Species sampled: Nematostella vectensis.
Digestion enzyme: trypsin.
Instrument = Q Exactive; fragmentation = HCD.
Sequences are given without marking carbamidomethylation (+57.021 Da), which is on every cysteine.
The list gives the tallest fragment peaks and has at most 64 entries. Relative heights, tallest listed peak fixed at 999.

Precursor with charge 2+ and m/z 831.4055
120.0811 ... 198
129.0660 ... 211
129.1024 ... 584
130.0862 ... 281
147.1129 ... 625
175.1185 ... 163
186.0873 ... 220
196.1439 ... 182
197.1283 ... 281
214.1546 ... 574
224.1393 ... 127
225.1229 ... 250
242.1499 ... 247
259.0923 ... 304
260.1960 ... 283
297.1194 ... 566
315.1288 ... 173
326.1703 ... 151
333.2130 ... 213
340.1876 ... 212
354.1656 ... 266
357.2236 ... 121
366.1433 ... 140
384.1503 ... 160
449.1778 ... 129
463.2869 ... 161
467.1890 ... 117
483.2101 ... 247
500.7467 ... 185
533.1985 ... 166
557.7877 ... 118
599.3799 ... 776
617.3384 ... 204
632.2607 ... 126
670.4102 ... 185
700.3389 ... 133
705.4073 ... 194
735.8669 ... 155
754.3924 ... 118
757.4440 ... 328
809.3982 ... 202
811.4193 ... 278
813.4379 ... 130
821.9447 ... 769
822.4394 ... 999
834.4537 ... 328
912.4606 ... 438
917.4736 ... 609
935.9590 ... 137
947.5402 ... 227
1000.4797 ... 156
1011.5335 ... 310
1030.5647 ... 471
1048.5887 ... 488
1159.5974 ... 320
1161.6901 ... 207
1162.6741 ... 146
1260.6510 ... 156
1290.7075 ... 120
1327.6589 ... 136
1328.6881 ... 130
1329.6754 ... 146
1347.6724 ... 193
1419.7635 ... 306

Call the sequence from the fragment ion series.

Precursor neutral mass is 1660.796 Da (m/z 831.4055, charge state 2+).

y series read C-terminus first; origin at water plus a proton (19.018):
y1 147.1129: +128.0951 = K
y2 260.1960: +113.0831 = L/I
y? 599.3799: +339.1839 = residues left unassigned
y? 670.4102: +71.0303 = A
y? 757.4440: +87.0338 = S
y? 917.4736: +160.0296 = C(+57.02)
y? 1030.5647: +113.0911 = L/I
y? 1159.5974: +129.0327 = E
y? 1260.6510: +101.0536 = T
y? 1347.6724: +87.0214 = S
How far from the last y ion to MH+? 314.13 = maybe Q + W; order not shown

The b ladder begins at 1.007 (a proton) and is read from the N-terminus:
b? 315.1288: +314.1215 = maybe Q + W; order not shown
b? 632.2607: +317.1319 = maybe M + W; order not shown

Putting the steps together: [gap 314.1215]STELCSA[gap 339.1839]LK. This is not a full sequence. I and L are not distinguished.

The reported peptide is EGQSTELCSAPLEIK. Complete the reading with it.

- EGQ: calculated 314.123, observed 314.1215
- PLE: calculated 339.179, observed 339.1839
Whole peptide: calculated 1660.798 Da, measured 1660.796.

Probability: 0.99
Assigned peaks: 599.3799: y5; 147.1129: y1; 917.4736: y8; 129.1024: y1-H2O; 297.1194: b3-H2O; 1030.5647: y9; 757.4440: y7; 1159.5974: y10; 260.1960: y2; 130.0862: y1-NH3; 340.1876: int. PLE; 1347.6724: y12; 670.4102: y6; 315.1288: b3; 384.1503: b4-H2O; 1260.6510: y11; 1329.6754: y12-H2O; 632.2607: b6